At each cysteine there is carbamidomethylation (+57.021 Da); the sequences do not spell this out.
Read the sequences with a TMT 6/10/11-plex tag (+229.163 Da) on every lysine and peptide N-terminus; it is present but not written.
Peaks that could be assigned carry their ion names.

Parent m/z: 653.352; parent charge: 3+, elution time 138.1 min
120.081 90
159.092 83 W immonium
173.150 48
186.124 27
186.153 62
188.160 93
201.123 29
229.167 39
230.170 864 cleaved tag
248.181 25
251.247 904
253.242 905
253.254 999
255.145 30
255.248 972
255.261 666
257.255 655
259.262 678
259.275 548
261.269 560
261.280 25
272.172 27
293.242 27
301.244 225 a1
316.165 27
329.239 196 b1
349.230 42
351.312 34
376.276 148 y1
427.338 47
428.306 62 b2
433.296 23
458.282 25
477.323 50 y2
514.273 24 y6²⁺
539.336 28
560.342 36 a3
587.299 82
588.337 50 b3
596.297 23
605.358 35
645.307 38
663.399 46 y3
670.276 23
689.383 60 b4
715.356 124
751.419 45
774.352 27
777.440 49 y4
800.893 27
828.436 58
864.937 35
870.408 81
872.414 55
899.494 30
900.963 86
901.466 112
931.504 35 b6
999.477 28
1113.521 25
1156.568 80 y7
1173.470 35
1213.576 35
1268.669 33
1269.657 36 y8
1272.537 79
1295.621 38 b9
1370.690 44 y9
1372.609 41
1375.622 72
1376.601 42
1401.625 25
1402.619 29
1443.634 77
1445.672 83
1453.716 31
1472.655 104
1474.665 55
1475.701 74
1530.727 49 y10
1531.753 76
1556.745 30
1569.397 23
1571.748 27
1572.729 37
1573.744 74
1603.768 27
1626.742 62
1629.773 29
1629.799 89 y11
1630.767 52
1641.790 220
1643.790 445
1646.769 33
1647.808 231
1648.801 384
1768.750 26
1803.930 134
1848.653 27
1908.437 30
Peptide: VVCTIEVENWTK + a sodium ion in place of a proton (+21.982 Da) (site open)
ID confidence: 0.40
Other candidates: none

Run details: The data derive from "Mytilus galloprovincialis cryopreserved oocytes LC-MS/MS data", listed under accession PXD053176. This one is from Mytilus galloprovincialis. Experimental condition: material: oocytes; multiplexed conditions: seawater control, DMSO 1.5 M, ethylene glycol 1.5 M, each cryoprotectant with flash freezing or monitored slow freezing; fraction: 5. Proteins were proteolysed with trypsin. The spectra were recorded on LTQ Orbitrap Elite.